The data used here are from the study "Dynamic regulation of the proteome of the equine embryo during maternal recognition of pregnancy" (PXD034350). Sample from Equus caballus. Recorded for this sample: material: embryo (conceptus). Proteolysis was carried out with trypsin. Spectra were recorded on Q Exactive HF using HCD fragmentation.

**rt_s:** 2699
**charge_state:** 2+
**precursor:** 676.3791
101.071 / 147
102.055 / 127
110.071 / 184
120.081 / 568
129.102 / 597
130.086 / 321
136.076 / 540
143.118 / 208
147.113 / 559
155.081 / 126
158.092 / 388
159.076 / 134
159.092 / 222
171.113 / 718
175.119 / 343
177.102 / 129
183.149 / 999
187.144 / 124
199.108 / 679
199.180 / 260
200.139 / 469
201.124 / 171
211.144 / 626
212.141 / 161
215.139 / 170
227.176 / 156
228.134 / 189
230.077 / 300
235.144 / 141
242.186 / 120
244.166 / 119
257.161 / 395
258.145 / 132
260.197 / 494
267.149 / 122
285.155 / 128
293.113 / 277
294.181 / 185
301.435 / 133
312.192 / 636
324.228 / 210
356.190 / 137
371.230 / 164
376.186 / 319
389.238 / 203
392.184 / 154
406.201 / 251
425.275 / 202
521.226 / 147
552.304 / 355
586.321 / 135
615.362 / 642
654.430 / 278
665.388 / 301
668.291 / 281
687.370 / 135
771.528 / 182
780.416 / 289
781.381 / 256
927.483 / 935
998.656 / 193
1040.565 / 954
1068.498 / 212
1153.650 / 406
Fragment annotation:
| m/z | ion |
|---|---|
| 102.055 | Imm-E |
| 120.081 | Imm-F |
| 129.102 | y1-H2O |
| 130.086 | y1-NH3 |
| 136.076 | Imm-Y |
| 147.113 | y1 |
| 171.113 | a2 |
| 183.149 | int(PI-CO) |
| 199.108 | b2 |
| 199.180 | int(IL-CO) |
| 211.144 | int(PI) |
| 227.176 | int(IL) |
| 242.186 | y2-H2O |
| 260.197 | y2 |
| 293.113 | int(YE) |
| 294.181 | b3-H2O |
| 312.192 | b3 |
| 324.228 | int(PIL) |
| 371.230 | y3-H2O |
| 376.186 | int(LFD) |
| 389.238 | y3 |
| 392.184 | int(DIY) |
| 406.201 | int(IYE) |
| 425.275 | b4 |
| 521.226 | int(DIYE) |
| 552.304 | y4 |
| 586.321 | int(PILFD) |
| 665.388 | y5 |
| 687.370 | b6 |
| 780.416 | y6 |
| 927.483 | y7 |
| 1040.565 | y8 |
| 1153.650 | y9 |
Matches:
- TPILFDIYEIK (0.99)
PTMs: none
Precursor error: +0.1 ppm
Share of listed intensity explained: 66%
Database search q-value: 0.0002